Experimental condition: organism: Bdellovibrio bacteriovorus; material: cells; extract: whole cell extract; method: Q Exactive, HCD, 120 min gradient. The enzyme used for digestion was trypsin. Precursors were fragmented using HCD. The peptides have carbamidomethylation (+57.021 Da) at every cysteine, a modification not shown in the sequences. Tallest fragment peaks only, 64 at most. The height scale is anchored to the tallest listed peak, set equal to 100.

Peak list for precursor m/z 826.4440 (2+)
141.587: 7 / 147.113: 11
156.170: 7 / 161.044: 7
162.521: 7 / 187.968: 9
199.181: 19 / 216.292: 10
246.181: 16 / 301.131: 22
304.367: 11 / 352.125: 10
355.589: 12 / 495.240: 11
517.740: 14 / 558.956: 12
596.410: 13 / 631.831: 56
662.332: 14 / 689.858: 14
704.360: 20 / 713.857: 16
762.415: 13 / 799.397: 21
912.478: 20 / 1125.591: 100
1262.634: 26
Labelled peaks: y1 at 147.113, a2 at 199.181, y2 at 246.181, YH internal at 301.131, y12^2+ at 631.831, y6 at 662.332, y13-H2O^2+ at 704.360, y7 at 799.397, y8 at 912.478, y11 at 1125.591, y12 at 1262.634
Call: LLYHGGVIHETGEVK 99%
Calculated monoisotopic mass: 1650.8730 Da; Matched intensity: 65%; Cleavages seen: 7 of 14; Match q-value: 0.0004; Taxon: Bdellovibrio bacteriovorus; Residues the ladder does not order: L1-Y3, G5-V7, E10-E13